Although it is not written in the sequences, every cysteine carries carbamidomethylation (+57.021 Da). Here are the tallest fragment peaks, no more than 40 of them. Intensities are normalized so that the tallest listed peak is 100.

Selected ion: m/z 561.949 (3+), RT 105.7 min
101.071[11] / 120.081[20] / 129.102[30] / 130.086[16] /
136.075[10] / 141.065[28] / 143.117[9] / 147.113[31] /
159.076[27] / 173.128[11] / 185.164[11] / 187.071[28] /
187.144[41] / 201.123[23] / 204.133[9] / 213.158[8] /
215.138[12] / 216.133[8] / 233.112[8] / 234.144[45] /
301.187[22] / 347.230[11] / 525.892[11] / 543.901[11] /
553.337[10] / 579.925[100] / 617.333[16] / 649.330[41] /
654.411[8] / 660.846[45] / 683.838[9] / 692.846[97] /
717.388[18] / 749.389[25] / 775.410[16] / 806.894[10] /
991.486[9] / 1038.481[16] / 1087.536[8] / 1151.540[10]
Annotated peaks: 692.85 y13^2+; 660.85 y13-64^2+; 234.14 y2; 649.33 y12^2+; 147.11 y1; 129.10 y1-18; 187.07 b2; 159.08 a2; 749.39 y14^2+; 201.12 LS internal; 120.08 Imm-F; 717.39 y14-64^2+; 617.33 y12-64^2+; 130.09 y1-17; 347.23 y3; 173.13 LS-28 internal; 806.89 y15^2+; 683.84 y13-18^2+; 216.13 y2-18
First choice: ADLSGM(ox)SGARDIFISK (90%)
PTMs: oxidation on M6
Theoretical neutral mass: 1682.8298 Da
Share of listed intensity explained: 58%
Bond coverage: 7 of 15
Measured neutral mass: 1682.825 Da
Residues whose order the peaks leave open: G5-F13

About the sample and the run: The biological source of the sample is Homo sapiens. Experimental condition: material: colorectal tissue, microdissected cells (FFPE); clinical group: normal mucosa. The sample was digested using trypsin. Which fragmentation method? HCD.